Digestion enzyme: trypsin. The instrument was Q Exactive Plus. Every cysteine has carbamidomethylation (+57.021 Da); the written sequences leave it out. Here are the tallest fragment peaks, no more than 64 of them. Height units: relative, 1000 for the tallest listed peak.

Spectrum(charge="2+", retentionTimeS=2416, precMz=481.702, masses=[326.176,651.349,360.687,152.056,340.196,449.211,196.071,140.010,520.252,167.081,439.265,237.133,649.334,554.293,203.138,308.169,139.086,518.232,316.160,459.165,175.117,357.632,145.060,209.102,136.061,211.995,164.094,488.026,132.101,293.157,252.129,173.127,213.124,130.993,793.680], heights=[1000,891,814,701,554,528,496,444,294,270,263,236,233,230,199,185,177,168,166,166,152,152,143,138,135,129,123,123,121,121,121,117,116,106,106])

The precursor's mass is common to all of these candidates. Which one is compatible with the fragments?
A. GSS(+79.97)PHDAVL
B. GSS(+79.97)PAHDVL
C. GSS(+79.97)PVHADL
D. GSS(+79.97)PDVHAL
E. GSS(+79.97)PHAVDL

Answer: D
Tally of matched b and y ions: 5 for A, 5 for B, 5 for C, 8 for D and 5 for E.

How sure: 98%
Peak labels: 132.101 (y1) | 145.060 (b2) | 203.138 (y2) | 209.102 (internal HA) | 237.133 (internal VH) | 308.169 (internal VHA) | 326.176 (y6++) | 340.196 (y3) | 360.687 (y7-H3PO4++) | 439.265 (y4) | 449.211 (internal PDVH) | 520.252 (internal PDVHA) | 554.293 (y5) | 651.349 (y6)